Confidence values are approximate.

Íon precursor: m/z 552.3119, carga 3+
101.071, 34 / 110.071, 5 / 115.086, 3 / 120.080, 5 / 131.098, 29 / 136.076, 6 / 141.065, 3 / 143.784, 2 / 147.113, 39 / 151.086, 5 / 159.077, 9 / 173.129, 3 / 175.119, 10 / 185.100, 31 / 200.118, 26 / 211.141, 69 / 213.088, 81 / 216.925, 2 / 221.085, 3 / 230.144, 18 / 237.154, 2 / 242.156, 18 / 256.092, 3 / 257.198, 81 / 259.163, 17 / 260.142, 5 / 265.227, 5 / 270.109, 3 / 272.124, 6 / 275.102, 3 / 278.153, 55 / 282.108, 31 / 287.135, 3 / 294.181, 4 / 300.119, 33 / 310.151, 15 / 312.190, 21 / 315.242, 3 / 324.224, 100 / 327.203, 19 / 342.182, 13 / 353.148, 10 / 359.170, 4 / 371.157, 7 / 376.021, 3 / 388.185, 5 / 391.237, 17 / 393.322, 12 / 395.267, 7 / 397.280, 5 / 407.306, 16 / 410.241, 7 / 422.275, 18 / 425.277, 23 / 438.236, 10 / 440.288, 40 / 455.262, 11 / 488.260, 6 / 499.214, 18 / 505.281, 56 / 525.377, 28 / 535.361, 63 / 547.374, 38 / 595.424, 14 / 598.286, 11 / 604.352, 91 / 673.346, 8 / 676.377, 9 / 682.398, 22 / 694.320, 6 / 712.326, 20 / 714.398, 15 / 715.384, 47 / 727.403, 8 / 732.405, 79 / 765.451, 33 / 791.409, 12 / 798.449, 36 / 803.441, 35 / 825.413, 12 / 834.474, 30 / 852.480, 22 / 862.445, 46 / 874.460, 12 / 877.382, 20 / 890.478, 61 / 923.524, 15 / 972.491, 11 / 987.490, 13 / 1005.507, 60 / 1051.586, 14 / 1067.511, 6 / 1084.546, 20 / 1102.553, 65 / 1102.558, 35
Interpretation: KTPLLPDSAQVNIMK
Conf.: 0.50
Alternatives: KTPILPDSAQVNIMK (prob. 0.50)
The I/L forms fit the peaks equally well.
Fragment annotation, assuming the first: Q immonium = 101.071, internal-SA-H2O = 141.065, y1 = 147.113, internal-SA = 159.077, internal-PD = 213.088, y2-H2O = 260.142, y2 = 278.153, internal-PDS-H2O = 282.108, internal-SAQ = 287.135, internal-TPL-H2O = 294.181, internal-PDS = 300.119, internal-TPL = 312.190, b3 = 327.203, internal-PDSA = 371.157, y3 = 391.237, b4-H2O = 422.275, internal-TPLL = 425.277, b4 = 440.288, internal-QVNI = 455.262, y4-NH3 = 488.260, internal-PDSAQ = 499.214, y4 = 505.281, b5-H2O = 535.361, internal-PDSAQV = 598.286, y5 = 604.352, y6-NH3 = 715.384, y6 = 732.405, b7 = 765.451, y7 = 803.441, b8-H2O = 834.474, b8 = 852.480, y8 = 890.478, b9 = 923.524, y9-H2O = 987.490, y9 = 1005.507, b10 = 1051.586, y10-H2O = 1084.546, y10 = 1102.558

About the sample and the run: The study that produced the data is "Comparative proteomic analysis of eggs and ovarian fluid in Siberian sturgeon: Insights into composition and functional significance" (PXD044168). Species sampled: Acipenser baerii. Digestion enzyme: trypsin. Run on Orbitrap Exploris 480.